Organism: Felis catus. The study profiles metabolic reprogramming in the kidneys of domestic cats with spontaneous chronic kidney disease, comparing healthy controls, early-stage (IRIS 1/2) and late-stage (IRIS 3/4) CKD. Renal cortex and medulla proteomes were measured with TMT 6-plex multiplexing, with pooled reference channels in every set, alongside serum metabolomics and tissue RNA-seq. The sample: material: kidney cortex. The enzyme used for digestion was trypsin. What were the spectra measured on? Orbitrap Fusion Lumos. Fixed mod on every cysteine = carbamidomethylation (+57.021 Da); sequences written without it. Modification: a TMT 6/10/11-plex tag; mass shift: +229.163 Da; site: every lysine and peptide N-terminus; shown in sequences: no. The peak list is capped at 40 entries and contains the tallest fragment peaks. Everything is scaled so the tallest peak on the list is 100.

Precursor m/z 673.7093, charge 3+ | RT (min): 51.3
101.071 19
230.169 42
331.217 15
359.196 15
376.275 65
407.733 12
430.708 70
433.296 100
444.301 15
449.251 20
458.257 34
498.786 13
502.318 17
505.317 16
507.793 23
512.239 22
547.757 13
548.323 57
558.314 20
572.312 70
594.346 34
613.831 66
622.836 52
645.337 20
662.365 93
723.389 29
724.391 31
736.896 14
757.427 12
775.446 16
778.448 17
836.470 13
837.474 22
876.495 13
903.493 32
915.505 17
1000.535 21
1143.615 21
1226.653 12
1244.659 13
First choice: RDEIATVETINN(deam)GK
ID confidence: 99%
Other possibilities: none
Formula: C80[13C]8H149N21[15N]2O30; Error: +0.5 ppm; Bonds covered: 9 of 13; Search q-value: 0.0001; Protein match: Aldehyde dehydrogenase domain-containing protein (ALDH9A1, A0ABI7W1L9); Neutral mass: 2018.106 Da; Stretches of unproven order: R1-A5
Peak annotations:
  376.275 y1 +K
  433.296 y2 +G
  548.323 y3 +N(deam)
  662.365 y4 +N
  775.446 y5 +I
  876.495 y6 +T
  407.733 b5²⁺
  915.505 b6 +T
  458.257 b6²⁺
  507.793 b7²⁺ +V
  1143.615 b8 +E
  572.312 b8²⁺
  1244.659 b9 +T
  622.836 b9²⁺
  645.337 y4-NH3
  449.251 b6-H2O²⁺
  498.786 b7-H2O²⁺
  1226.653 b9-H2O
  613.831 b9-H2O²⁺
  230.169 intact tag